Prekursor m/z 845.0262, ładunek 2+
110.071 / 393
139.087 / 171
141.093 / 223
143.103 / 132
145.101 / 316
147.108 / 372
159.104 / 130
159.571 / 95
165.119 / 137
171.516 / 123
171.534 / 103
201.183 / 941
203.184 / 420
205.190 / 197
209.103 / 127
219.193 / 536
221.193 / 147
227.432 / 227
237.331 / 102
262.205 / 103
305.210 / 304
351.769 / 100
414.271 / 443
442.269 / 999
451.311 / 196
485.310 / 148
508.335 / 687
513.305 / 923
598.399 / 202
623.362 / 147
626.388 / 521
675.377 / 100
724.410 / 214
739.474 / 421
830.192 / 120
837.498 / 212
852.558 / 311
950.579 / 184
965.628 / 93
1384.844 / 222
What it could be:
1. [iTRAQ8plex]-HAIILLTDGK[iTRAQ8plex] (99%)
Mods: an iTRAQ 8-plex tag on the N-terminus and an iTRAQ 8-plex tag on K10
Formula: C63[13C]14H133N19[15N]2O20
Theoretical neutral mass: 1688.0446 Da
Error: -4.0 ppm
Intensity explained: 55%
Bond coverage: 9 of 9
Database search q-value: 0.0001
Neutral mass: 1688.038 Da
Order taken from the database: none
Fragment annotation: 110.071 immonium H | 305.210 intact tag | 414.271 a1 | 442.269 b1 | 451.311 y1 | 485.310 a2 | 508.335 y2 | 513.305 b2 | 598.399 a3 | 623.362 y3 | 626.388 b3 | 724.410 y4 | 739.474 b4 | 837.498 y5 | 852.558 b5 | 950.579 y6 | 965.628 b6

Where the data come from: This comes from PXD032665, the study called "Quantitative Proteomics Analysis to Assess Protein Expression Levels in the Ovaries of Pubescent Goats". Sample: Capra hircus. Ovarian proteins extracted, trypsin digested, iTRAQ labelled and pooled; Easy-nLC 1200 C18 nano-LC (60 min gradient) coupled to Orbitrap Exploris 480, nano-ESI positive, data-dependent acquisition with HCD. Experimental condition: strain: Anhui white goat; material: ovary; itraq mix: prepubertal and pubertal ovaries. Peptides were generated by digestion with trypsin.